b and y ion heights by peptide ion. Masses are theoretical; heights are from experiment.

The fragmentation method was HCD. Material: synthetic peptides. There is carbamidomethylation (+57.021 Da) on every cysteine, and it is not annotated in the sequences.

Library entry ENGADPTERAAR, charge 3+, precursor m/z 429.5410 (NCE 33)
175.119=5 (y1)
237.151=3 (y4++)
244.093=1 (b2)
246.156=1 (y2)
301.672=1 (y5++)
317.193=1 (y3)
352.196=3 (y6++)
400.722=100 (y7++)
458.236=15 (y8++)
473.294=1 (y4)
493.754=4 (y9++)
522.265=18 (y10++)
579.286=4 (y11++)
703.385=1 (y6)

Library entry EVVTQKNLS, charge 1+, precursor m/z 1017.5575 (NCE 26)
229.118=11 (b2)
328.187=16 (b3)
429.234=10 (b4)
461.272=46 (y4)
557.293=19 (b5)
589.330=18 (y5)
685.388=20 (b6)
690.378=38 (y6)
789.446=14 (y7)
799.431=52 (b7)
912.515=100 (b8)

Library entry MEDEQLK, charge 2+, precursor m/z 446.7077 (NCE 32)
147.113=24 (y1)
259.153=1 (y4++)
260.197=22 (y2)
261.090=18 (b2)
376.117=4 (b3)
388.255=12 (y3)
517.298=21 (y4)
632.325=87 (y5)
761.368=100 (y6)

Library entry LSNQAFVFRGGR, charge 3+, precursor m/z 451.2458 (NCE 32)
175.119=3 (y1)
201.123=6 (b2)
223.135=1 (y4++)
232.140=1 (y2)
289.162=4 (y3)
296.669=4 (y5++)
315.166=1 (b3)
346.204=6 (y6++)
419.738=16 (y7++)
445.263=1 (y4)
455.256=24 (y8++)
519.286=19 (y9++)
576.307=55 (y10++)
592.331=1 (y5)
619.823=100 (y11++)
691.400=1 (y6)
838.468=2 (y7)
909.505=2 (y8)

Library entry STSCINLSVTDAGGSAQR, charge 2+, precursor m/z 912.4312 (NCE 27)
175.119=12 (y1)
303.178=8 (y2)
436.150=14 (b4)
575.290=21 (y6)
646.327=23 (y7)
663.277=8 (b6)
761.354=27 (y8)
774.875=7 (y15++)
776.361=15 (b7)
862.401=61 (y9)
863.393=32 (b8)
961.470=29 (y10)
962.461=24 (b9)
1048.502=100 (y11)
1161.586=23 (y12)
1275.629=58 (y13)